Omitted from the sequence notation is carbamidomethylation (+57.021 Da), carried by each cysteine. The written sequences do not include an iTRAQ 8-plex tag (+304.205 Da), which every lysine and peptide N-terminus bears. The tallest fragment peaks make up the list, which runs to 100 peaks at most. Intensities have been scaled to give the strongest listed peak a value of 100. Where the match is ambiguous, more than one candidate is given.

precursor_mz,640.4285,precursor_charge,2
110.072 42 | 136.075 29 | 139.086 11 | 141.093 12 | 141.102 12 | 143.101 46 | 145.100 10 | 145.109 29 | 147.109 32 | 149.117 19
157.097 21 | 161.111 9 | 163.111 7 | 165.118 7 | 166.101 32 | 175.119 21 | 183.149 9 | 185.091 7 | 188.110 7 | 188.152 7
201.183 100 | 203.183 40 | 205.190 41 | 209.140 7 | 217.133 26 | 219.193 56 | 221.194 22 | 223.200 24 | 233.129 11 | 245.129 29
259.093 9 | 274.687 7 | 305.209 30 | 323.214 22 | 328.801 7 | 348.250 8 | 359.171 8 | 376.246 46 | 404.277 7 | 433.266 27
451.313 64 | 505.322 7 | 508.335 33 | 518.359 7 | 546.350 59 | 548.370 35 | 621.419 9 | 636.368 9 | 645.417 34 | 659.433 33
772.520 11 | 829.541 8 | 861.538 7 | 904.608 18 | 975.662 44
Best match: AGLLLGK
Confidence: very low, 30%
Other contenders: AGILIGK, very low, 30%; AGLIIGK, very low, 30%
Leucine and isoleucine cannot be told apart here.
Marked peaks, assuming the first: 305.209 [cleaved tag]; 348.250 [a1]; 376.246 [b1]; 433.266 [b2]; 451.313 [y1]; 508.335 [y2]; 518.359 [a3]; 546.350 [b3]; 621.419 [y3]; 659.433 [b4]; 772.520 [b5]; 829.541 [b6]; 904.608 [y6]

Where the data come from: Proteins were digested with trypsin. Acquisition instrument: Q Exactive.